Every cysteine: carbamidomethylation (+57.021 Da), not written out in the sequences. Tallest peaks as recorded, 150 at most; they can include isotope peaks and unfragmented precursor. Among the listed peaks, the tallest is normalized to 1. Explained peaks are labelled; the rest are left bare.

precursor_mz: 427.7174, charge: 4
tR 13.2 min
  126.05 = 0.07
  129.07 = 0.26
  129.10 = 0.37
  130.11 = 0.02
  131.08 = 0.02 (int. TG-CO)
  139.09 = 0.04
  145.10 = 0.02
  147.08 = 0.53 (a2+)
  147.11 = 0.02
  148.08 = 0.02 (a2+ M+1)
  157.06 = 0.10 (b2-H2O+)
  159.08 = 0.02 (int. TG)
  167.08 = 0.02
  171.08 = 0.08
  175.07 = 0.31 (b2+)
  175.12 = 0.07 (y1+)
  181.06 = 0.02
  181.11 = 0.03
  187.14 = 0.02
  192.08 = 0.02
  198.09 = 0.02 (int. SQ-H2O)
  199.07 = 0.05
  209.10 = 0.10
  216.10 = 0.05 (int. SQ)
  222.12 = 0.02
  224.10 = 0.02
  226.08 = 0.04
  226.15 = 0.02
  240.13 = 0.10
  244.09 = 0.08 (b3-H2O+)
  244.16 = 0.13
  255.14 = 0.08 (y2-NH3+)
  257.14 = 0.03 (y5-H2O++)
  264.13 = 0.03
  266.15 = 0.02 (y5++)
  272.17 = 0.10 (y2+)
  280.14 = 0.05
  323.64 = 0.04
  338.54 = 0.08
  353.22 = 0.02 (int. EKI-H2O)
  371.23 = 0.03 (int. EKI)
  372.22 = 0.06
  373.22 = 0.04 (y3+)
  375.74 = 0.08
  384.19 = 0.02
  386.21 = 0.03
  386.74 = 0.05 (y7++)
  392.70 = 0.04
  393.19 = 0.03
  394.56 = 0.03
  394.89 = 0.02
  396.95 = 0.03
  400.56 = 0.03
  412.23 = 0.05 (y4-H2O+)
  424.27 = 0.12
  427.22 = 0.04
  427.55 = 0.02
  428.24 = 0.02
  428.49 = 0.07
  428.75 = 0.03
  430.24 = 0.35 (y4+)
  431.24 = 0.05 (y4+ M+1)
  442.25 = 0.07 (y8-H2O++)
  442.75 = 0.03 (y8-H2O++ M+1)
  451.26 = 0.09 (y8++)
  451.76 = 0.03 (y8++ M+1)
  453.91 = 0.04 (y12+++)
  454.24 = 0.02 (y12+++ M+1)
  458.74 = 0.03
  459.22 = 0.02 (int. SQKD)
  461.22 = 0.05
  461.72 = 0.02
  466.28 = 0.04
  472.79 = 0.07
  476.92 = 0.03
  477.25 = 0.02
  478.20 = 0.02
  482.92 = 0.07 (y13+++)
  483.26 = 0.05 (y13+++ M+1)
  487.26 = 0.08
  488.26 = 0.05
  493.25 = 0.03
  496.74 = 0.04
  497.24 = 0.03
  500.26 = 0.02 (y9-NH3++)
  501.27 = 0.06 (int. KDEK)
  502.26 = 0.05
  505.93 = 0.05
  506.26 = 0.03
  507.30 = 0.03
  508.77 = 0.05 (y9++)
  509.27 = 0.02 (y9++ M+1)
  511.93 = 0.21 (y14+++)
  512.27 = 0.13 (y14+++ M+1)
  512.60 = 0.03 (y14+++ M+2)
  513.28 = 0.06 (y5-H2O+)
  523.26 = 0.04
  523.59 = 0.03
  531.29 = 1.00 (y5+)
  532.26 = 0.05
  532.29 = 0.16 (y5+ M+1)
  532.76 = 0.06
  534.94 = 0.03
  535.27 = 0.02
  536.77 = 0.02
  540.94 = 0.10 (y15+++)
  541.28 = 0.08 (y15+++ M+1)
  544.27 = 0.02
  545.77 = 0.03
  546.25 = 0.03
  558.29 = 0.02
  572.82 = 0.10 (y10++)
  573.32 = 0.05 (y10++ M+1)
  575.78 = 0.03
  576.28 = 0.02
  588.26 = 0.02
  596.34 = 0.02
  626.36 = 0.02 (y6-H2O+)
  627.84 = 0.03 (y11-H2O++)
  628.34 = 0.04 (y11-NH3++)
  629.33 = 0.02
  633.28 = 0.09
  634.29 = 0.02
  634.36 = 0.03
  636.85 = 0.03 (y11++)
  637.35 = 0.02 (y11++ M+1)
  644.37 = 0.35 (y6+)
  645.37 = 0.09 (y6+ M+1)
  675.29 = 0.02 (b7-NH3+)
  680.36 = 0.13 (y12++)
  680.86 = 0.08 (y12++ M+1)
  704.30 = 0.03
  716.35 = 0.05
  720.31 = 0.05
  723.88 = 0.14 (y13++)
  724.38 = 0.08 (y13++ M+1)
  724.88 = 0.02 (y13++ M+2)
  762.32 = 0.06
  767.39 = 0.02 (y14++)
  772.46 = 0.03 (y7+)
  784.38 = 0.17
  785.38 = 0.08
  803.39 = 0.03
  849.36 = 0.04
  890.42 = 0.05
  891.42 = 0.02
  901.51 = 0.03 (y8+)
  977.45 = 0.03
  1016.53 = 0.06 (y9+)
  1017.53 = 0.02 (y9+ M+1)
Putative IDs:
#1 SSSSSQKDEKITGTPR (confidence 99%)
Modified residues: none
Formula: C68H118N22O29
Precursor mass error: -1.8 ppm
Matched intensity: 58%
Protein match: E3 ubiquitin-protein ligase RBBP6 (RBBP6, Q7Z6E9)
Protein's organism: Homo sapiens
Precursor neutral mass: 1706.840 Da

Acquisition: The sample derives from Homo sapiens. Recorded for this sample: strain: HEK293T; material: cells. Protein digestion was performed with trypsin. The experiment used HCD for fragmentation.